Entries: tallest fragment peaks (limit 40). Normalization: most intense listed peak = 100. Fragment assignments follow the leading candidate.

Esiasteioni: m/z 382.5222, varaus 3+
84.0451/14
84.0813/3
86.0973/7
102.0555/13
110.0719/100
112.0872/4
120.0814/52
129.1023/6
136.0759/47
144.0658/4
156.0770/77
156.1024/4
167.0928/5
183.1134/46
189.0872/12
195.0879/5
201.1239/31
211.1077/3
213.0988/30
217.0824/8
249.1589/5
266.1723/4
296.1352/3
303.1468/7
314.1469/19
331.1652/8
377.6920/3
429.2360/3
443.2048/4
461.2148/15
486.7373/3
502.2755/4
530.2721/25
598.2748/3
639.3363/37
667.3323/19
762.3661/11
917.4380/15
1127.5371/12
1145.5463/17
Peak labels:
110.07: H immonium
156.08: y1
120.08: F immonium
136.08: Y immonium
201.12: a2
213.10: y2
530.27: b4-H2O
667.33: b5-H2O
314.15: y3
1145.55: prec
917.44: y7
461.21: y4
84.05: E-H2O immonium
102.06: a1
195.09: y2-H2O
112.09: R-NH3 immonium
443.20: y4-H2O
598.27: y5
486.74: b8-H2O(2+)
377.69: y6(2+)
211.11: b2-H2O
296.14: y3-H2O
Best hit: EVYRHFTGH (99%)
Calculated monoisotopic mass: 1144.5414 Da
Backbone bonds with an ion: 7 of 8
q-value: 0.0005
Protein match: WD repeat-containing protein 43 (WDR43, Q15061)
Observed mass: 1144.545 Da

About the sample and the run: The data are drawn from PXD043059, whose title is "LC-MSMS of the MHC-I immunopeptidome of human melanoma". Biological source: Homo sapiens. These are peptides measured without any protease digest. The instrument was orbitrap.